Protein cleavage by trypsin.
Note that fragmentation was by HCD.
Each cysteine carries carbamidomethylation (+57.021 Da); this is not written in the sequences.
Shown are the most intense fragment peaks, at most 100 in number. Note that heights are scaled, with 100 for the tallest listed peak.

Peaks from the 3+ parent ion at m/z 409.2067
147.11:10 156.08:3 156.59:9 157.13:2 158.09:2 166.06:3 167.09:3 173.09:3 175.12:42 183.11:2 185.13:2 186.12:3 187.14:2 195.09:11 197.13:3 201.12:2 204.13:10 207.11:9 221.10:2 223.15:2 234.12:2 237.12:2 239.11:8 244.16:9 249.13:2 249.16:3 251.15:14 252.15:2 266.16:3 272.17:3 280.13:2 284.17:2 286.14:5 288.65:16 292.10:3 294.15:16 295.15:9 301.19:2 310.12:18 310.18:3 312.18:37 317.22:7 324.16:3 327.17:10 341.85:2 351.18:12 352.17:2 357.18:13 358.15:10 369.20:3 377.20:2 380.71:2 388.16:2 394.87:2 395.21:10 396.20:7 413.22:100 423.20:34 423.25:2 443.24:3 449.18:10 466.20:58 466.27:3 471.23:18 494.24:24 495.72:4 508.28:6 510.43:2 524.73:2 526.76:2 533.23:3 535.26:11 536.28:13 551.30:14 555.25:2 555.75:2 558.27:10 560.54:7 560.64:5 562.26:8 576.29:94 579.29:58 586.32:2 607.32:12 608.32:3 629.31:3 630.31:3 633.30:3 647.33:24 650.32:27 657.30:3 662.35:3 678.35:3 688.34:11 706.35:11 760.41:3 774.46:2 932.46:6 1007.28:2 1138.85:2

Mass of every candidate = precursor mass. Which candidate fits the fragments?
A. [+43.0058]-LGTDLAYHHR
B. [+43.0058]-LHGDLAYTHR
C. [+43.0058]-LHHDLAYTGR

Candidate B.

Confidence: 0.99
Fragment annotation:
156.59	y2^2
157.13	internal-LA-CO
158.09	y1-NH3
167.09	internal-HG-CO
175.12	y1
185.13	internal-LA
195.09	internal-HG
207.11	y3^2
221.10	internal-TH-H2O
239.11	internal-TH
266.16	a2
280.13	y4-NH3^2
286.14	internal-GDL
288.65	y4^2
294.15	b2
295.15	y2-NH3
310.12	internal-HGD
312.18	y2
324.16	y5^2
351.18	b3
357.18	y9^3
380.71	y6^2
395.21	y3-H2O
396.20	y3-NH3
413.22	y3
423.20	internal-HGDL
466.20	b4
535.26	y9^2
551.30	a5
558.27	y4-H2O
576.29	y4
579.29	b5
629.31	y5-H2O
647.33	y5
650.32	b6
760.41	y6
932.46	y8